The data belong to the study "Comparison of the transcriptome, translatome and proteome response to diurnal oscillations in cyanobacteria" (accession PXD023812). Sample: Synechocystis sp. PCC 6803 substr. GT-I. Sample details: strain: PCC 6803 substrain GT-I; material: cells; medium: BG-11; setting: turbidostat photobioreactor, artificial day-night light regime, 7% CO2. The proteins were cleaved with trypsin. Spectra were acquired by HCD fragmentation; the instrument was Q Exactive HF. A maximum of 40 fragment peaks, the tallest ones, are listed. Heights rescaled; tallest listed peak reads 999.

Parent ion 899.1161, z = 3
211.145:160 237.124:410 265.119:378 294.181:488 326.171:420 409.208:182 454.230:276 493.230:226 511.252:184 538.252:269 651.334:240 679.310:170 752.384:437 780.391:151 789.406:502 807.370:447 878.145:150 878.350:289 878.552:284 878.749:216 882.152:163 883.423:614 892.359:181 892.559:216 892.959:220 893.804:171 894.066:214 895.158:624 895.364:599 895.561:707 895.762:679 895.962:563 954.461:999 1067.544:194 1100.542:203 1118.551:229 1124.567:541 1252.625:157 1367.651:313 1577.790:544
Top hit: TYLDWQPTIPLDQGLAMTIEDFK (prob. 99%)
PTMs: none; Calculated monoisotopic mass: 2694.3251 Da; Mass error: +0.5 ppm; Share of listed intensity explained: 62%; Bond coverage: 16 of 22; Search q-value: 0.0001; Taxon: Synechocystis sp.; Precursor neutral mass: 2694.326 Da; Order not fixed by the main ion series: T1-Y2, L3-D4, P7-I9, P10-L11, F22-K23
Fragment assignments:
211.145  int. IP
237.124  a2
265.119  b2
294.181  y2
326.171  y5++
409.208  y3
454.230  int. PLDQ
493.230  b4
511.252  int. PLDQG
538.252  y4
651.334  y5
679.310  b5
752.384  y6
780.391  y14-H2O++
789.406  y14++
807.370  b6
883.423  y7
954.461  y8
1067.544  y9
1100.542  b9-H2O
1118.551  b9
1124.567  y10
1252.625  y11
1367.651  y12
1577.790  y14